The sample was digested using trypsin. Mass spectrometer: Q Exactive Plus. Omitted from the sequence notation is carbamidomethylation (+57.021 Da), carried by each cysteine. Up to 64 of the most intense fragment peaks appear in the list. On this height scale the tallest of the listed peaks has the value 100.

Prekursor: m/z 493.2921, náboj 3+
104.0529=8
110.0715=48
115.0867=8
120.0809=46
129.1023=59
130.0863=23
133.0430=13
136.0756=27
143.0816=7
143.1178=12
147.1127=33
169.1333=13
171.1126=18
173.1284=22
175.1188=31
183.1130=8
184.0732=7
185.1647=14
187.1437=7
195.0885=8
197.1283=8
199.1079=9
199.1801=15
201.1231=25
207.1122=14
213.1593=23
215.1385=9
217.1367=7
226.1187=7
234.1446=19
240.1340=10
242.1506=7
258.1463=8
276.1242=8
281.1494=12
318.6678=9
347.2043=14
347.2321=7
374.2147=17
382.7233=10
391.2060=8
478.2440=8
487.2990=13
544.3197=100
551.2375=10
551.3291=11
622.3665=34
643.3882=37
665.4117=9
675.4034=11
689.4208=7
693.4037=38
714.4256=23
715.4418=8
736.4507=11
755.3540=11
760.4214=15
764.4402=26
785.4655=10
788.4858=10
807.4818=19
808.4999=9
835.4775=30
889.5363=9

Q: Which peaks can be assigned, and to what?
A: y1 175.12, int(VAA) 242.15, b7^2 347.20, y3 374.21, b8^2 382.72, y4 487.30, y5 544.32, b5 551.33, b6 622.37, y6 643.39, a7 665.41, b7 693.40, y7 714.43, a8 736.45, b8 764.44, y8 785.47, a9 807.48, b9 835.48

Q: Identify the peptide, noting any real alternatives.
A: TRPPVAAAAVGLAQR
How sure: 99%

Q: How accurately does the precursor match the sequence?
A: Calculated m/z 493.2914 implies an error of +1.3 ppm.

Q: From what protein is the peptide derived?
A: Medium-chain specific acyl-CoA dehydrogenase, mitochondrial (JEQ12_000464, A0A836AI44), residues 280 to 294; it is shared, with other genes numbering 1.

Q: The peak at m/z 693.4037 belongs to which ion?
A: That peak, m/z 693.4037, is b7: the first 7 residues (TRPPVAA), charge 1+.

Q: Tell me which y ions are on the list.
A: y1, y3, y4, y5, y6, y7 and y8.